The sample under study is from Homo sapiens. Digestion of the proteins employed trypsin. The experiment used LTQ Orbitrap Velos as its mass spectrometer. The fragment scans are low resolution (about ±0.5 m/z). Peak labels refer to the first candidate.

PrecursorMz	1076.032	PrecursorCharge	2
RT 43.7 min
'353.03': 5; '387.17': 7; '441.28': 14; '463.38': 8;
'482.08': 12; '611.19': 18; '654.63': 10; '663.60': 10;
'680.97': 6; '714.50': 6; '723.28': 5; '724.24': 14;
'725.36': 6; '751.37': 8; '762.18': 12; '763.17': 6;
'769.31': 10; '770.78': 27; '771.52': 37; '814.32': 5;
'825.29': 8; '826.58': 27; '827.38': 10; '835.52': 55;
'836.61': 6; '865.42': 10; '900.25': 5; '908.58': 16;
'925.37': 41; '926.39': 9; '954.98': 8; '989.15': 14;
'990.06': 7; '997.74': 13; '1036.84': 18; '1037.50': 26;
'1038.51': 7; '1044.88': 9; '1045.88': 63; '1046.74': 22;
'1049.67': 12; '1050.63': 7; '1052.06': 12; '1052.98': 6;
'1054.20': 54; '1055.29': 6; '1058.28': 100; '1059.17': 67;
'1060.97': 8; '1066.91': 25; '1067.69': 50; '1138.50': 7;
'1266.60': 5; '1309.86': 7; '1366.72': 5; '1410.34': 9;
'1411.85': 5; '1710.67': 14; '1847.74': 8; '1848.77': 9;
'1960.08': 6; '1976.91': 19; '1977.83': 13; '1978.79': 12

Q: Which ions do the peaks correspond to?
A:
b3	353.03
y3	441.28
b4	482.08
b5	611.19
y12++	663.60
y13++	714.50
y6-H2O	723.28
b6	724.24
b6 iso1	725.36
y14++	770.78
b7	825.29
y15++	835.52
b8-NH3	865.42
y8	925.37
y8 iso1	926.39
y17-H2O++	954.98
b18++	989.15
y9-NH3	1037.50
y9-NH3 iso1	1038.51
y9	1054.20
y9 iso1	1055.29
precursor-H2O++	1066.91
y10-NH3	1138.50
b16	1710.67
b17	1847.74
b17 iso1	1848.77
b18	1976.91
b18 iso1	1977.83

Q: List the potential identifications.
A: (pyro)-QIQEEITGNTEALSGRHER (99%)

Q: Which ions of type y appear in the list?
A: y3, y8, y9, y12, y13, y14 and y15.

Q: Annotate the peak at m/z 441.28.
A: Ion: y3. m/z: 441.28. Corresponds to the last 3 residues (HER), charge 1+.

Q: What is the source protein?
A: Alpha-parvin (PARVA, Q9NVD7), residues 229 to 247.